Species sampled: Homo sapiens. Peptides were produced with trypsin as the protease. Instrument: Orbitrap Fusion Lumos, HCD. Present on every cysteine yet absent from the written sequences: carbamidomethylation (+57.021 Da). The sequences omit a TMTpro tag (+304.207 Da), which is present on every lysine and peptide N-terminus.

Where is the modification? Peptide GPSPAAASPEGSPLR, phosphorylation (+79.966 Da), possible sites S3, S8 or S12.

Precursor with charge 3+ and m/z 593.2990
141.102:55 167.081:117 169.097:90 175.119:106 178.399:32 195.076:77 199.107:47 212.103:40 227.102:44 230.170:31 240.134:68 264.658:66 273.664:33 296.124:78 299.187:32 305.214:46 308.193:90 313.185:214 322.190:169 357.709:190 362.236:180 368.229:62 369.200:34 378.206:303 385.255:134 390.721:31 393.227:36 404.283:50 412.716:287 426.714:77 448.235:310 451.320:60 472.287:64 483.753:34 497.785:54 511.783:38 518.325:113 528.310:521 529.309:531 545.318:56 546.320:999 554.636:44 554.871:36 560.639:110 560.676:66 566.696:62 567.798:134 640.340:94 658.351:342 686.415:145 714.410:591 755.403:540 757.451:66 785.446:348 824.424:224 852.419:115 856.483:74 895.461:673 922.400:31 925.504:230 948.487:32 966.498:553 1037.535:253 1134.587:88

GPSPAAAS[Phospho]PEGSPLR, with S8 as the site. y5 at 529.309, y6 at 658.351 and y7 at 755.403 can be matched with the modification on S8, but not with it on S12. S8 fits b3 at 546.320, b5 at 714.410 and b6 at 785.446; the alternative, S3, fails to.

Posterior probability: 99%
Ions assigned:
* 141.102 = int PA-CO
* 169.097 = int PA
* 175.119 = y1
* 199.107 = int PE-CO
* 227.102 = int PE
* 240.134 = int PAA
* 305.214 = intact tag
* 362.236 = b1
* 368.229 = y3-NH3
* 369.200 = y7-H2O 2+
* 378.206 = y7 2+
* 385.255 = y3
* 412.716 = y8-H3PO4 2+
* 448.235 = y9-H3PO4 2+
* 472.287 = y4
* 483.753 = y10-H3PO4 2+
* 518.325 = a3
* 528.310 = b3-H2O
* 529.309 = y5
* 546.320 = b3
* 560.639 = precursor-H3PO4 3+
* 567.798 = y12-H3PO4 2+
* 640.340 = y6-H2O
* 658.351 = y6
* 686.415 = a5
* 714.410 = b5
* 755.403 = y7
* 757.451 = a6
* 785.446 = b6
* 824.424 = y8-H3PO4
* 856.483 = b7
* 895.461 = y9-H3PO4
* 922.400 = y8
* 925.504 = b8-H3PO4
* 966.498 = y10-H3PO4
* 1037.535 = y11-H3PO4
* 1134.587 = y12-H3PO4